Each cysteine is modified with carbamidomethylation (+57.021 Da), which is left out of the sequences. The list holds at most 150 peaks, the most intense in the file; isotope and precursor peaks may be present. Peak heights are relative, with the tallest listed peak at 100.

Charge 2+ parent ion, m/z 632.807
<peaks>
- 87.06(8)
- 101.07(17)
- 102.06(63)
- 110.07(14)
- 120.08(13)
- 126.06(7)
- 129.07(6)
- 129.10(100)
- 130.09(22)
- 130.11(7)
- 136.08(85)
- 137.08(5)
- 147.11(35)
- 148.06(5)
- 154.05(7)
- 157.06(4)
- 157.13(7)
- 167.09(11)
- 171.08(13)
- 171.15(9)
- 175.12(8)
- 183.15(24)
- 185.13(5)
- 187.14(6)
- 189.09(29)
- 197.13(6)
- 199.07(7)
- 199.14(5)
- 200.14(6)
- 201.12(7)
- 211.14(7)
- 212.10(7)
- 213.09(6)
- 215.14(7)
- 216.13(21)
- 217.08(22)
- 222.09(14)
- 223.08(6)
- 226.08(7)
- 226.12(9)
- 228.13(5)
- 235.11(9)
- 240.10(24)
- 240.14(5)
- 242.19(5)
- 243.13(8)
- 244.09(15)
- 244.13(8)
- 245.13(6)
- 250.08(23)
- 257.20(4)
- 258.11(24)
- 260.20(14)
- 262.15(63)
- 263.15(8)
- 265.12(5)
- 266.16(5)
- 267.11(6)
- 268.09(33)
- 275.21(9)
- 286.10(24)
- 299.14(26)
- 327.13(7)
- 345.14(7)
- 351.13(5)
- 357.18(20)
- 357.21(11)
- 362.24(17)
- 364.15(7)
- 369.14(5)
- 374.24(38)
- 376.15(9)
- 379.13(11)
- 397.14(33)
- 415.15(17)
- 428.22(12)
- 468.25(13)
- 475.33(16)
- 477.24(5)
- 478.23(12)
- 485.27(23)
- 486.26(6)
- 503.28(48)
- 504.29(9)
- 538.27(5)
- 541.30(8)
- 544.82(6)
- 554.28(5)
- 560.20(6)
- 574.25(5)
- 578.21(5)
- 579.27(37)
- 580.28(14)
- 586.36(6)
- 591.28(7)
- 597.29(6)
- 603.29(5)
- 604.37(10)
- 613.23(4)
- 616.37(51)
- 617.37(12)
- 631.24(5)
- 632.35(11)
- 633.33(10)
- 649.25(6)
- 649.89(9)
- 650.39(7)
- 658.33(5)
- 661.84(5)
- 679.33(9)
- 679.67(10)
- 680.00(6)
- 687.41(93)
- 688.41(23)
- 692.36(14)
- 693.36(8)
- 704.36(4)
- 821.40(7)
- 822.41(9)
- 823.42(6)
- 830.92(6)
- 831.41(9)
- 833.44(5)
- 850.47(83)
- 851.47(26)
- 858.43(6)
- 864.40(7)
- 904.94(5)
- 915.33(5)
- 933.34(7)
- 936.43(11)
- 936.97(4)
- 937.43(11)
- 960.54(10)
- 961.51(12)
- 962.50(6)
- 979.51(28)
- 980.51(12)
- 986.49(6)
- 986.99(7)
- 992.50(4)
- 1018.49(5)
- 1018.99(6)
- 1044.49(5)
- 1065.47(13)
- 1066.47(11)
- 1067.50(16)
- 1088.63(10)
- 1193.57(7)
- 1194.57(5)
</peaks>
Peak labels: none
Top candidate: none found

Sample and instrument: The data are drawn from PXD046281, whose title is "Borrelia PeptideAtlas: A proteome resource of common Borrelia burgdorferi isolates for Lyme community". The sample was obtained from Borreliella burgdorferi. Recorded for this sample: run type: fraction series; strain: B31-5A4; extract: total proteome, high pH reversed-phase fractionation; fraction: fraction 9.